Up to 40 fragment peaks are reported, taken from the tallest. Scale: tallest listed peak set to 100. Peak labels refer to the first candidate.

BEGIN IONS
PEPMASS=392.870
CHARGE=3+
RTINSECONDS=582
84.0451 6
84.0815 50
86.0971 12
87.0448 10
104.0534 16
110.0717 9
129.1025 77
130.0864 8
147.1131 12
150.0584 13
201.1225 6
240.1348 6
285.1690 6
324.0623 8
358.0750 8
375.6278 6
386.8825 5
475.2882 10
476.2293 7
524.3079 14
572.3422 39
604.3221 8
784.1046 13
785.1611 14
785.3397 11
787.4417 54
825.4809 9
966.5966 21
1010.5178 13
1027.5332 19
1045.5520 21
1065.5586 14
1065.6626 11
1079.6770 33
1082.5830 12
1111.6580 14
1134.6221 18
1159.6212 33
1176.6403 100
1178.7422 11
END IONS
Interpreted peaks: 150.0584 = y1; 285.1690 = b4++; 825.4809 = b6; 1027.5332 = b8; 1010.5178 = b8-NH3; 84.0451 = imm(Q-NH3); 84.0815 = imm(K-NH3); 104.0534 = imm(M); 110.0717 = imm(H)
Candidate peptides: {"KRFHQKSDM": "90%"}
Elemental formula: C50H81N17O14S | Bonds covered: 3 of 8 | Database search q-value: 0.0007 | Measured neutral mass: 1175.588 Da | Residues whose order the peaks leave open: K1-H4, Q5-K6, S7-D8

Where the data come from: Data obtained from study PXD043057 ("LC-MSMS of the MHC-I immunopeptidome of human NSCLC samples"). The biological source of the sample is Homo sapiens. The sample: material: lung tumor tissue; clinical group: non-small cell lung carcinoma; extract: MHC class I immunoprecipitation (W6/32), eluted peptides. Which protease was used? None; the peptides were measured undigested. MS/MS acquired on orbitrap.